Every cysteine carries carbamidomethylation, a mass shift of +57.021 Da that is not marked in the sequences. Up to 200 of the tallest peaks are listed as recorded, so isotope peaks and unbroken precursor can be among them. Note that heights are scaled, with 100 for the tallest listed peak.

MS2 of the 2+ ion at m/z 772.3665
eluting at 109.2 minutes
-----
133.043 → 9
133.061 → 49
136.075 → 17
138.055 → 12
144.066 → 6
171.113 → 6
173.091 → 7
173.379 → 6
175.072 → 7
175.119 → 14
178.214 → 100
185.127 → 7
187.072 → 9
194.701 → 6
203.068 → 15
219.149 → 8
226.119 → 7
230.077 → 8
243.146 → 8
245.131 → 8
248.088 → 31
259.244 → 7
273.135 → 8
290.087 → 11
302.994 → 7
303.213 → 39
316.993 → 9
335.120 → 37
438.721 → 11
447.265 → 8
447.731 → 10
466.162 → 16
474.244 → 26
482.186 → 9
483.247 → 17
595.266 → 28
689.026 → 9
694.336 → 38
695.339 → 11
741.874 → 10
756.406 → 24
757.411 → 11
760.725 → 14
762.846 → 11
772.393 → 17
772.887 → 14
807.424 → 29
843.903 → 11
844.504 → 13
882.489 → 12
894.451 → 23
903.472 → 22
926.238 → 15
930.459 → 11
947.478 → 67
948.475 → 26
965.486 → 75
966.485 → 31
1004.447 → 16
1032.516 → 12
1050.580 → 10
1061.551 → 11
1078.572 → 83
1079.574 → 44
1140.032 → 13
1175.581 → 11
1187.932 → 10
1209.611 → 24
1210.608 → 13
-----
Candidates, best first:
#1 CSPHLVLSALMSDN: near certain, 99%
PTMs: only the fixed ones
Theoretical neutral mass: 1542.7170 Da
Backbone bonds with an ion: 10 of 13
Measured neutral mass: 1542.718 Da
Ion assignments: 133.043: a_1 | 133.061: y_1 | 175.072: int SD-CO | 185.127: int AL | 203.068: int SD | 230.077: y_2-H2O | 245.131: int LM | 248.088: y_2 | 335.120: y_3 | 438.721: b_8-H2O^2+ | 447.731: b_8^2+ | 466.162: y_4 | 474.244: b_9-H2O^2+ | 482.186: b_4 | 483.247: b_9^2+ | 595.266: b_5 | 694.336: b_6 | 695.339: b_6 M+1 | 807.424: b_7 | 894.451: b_8 | 947.478: b_9-H2O | 948.475: b_9-H2O M+1 | 965.486: b_9 | 966.485: b_9 M+1 | 1050.580: a_10 | 1078.572: b_10 | 1079.574: b_10 M+1 | 1209.611: b_11 | 1210.608: b_11 M+1

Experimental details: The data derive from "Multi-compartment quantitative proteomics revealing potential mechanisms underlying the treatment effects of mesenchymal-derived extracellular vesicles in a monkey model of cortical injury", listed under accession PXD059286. The sample under study is from Macaca mulatta. Conditions of this sample: material: depleted plasma; health: cortical injury of primary motor cortex; time: 14 days after injury (before second infusion). Enzymatic digestion was performed using trypsin. Spectra were acquired by HCD fragmentation; the instrument was Orbitrap Fusion Lumos.